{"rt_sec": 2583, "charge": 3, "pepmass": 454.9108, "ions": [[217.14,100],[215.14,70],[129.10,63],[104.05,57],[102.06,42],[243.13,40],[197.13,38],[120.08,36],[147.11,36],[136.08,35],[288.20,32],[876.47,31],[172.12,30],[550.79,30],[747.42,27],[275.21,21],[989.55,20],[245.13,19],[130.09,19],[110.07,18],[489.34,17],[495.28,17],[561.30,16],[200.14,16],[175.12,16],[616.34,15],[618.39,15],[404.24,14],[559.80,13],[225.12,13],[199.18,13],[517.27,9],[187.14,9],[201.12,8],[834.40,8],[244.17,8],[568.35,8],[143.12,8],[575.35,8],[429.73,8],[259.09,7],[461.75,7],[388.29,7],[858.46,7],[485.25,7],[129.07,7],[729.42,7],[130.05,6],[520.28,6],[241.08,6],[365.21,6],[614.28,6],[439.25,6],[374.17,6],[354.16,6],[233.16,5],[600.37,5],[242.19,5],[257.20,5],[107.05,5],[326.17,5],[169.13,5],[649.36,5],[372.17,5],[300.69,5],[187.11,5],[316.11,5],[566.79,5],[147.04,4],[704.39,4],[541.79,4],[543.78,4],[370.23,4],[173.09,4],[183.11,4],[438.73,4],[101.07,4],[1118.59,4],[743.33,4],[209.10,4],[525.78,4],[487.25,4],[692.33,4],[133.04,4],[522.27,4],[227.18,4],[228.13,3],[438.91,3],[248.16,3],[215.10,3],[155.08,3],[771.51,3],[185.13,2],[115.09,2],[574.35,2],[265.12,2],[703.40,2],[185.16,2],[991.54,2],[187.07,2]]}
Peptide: MLELEEETIKK
Assignment confidence: high
Elemental formula: C59H103N13O21S
Error: -0.5 ppm
Bonds covered: 10 of 10
Source protein: T-complex protein 1 subunit gamma (A0A7M6UMW5)
Taxon: Nasonia vitripennis
Observed mass: 1361.711 Da
Residues whose order the peaks leave open: none
Peak labels: Imm-E = 102.06 | Imm-M = 104.05 | y1-H2O = 129.10 | y1-NH3 = 130.09 | y1 = 147.11 | a2 = 217.14 | b2 = 245.13 | y2-H2O = 257.20 | y2 = 275.21 | y5-H2O++ = 300.69 | y6-H2O++ = 365.21 | b3 = 374.17 | y3 = 388.29 | y7-H2O++ = 429.73 | y7++ = 438.73 | b4 = 487.25 | y4 = 489.34 | y8++ = 495.28 | y9-H2O++ = 550.79 | y9++ = 559.80 | y5-H2O = 600.37 | y10++ = 616.34 | y5 = 618.39 | y6-H2O = 729.42 | y6 = 747.42 | y7-H2O = 858.46 | y7 = 876.47 | y8 = 989.55 | y9 = 1118.59

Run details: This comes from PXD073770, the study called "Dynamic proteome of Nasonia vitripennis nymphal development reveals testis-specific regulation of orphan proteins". The sample derives from Nasonia vitripennis. The proteins had been digested by trypsin. What were the spectra measured on? Q Exactive HF.